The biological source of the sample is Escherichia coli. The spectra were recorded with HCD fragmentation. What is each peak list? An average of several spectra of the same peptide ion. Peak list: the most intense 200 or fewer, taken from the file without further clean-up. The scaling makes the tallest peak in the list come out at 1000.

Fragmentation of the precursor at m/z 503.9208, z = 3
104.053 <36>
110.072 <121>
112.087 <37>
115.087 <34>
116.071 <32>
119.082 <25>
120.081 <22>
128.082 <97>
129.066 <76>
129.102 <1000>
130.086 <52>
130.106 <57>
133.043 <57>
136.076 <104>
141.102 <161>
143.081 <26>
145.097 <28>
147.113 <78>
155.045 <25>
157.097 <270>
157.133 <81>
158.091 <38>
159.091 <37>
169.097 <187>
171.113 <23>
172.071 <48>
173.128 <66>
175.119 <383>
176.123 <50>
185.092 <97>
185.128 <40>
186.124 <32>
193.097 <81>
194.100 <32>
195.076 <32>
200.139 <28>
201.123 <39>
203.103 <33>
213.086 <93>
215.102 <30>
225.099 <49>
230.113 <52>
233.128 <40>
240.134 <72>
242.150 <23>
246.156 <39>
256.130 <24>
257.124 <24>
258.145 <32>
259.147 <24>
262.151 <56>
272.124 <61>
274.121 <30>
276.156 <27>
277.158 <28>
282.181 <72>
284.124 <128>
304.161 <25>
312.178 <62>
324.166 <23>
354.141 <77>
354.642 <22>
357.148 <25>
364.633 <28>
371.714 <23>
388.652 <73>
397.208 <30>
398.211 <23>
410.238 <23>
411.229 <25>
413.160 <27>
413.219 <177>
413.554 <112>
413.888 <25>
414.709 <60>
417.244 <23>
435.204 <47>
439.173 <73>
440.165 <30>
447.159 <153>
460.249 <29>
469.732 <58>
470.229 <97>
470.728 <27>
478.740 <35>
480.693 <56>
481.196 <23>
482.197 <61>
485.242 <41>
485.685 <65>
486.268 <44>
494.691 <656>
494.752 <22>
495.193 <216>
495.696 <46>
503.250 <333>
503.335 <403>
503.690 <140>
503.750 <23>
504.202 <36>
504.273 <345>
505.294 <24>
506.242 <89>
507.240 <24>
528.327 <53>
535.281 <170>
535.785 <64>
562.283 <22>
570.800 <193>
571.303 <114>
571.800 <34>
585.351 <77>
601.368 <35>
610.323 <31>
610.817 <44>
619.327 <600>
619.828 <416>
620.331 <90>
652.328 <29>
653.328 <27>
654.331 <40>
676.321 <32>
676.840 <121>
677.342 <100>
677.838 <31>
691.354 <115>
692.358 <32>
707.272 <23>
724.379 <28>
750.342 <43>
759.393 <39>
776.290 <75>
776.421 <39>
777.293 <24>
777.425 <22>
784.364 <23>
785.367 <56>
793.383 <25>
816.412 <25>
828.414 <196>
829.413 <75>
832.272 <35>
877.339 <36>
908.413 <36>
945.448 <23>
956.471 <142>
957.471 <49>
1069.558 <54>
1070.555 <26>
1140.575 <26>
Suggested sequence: GVDPALQHK(cm)AMER [99%]
Modifications: carboxymethylation on K9
Calculated mass: 1508.7406 Da
Explained intensity: 24%
Source protein: Phenylalanine--tRNA ligase beta subunit (pheT, P07395)
Protein positions: 363-375
Taxon: Escherichia coli
Residues the ladder does not order: G1-V2, P4-K9
Ion assignments:
104.053,immonium M
110.072,immonium H
112.087,immonium R-NH3
129.102,a(2)
130.106,a(2) isotope
157.097,b(2)
158.091,y(1)-NH3
175.119,y(1)
176.123,y(1) isotope
272.124,b(3)
282.181,PAL internal
284.124,DPA internal
304.161,y(2)
397.208,DPAL internal
410.238,PALQ internal
413.554,y(10) 3+
413.888,y(10) 3+ isotope
435.204,y(3)
470.229,y(7)-H2O 2+
470.728,y(7)-H2O 2+ isotope
506.242,y(4)
507.240,y(4) isotope
535.281,b(6)-H2O
562.283,y(9)-H2O 2+
610.817,y(10)-H2O 2+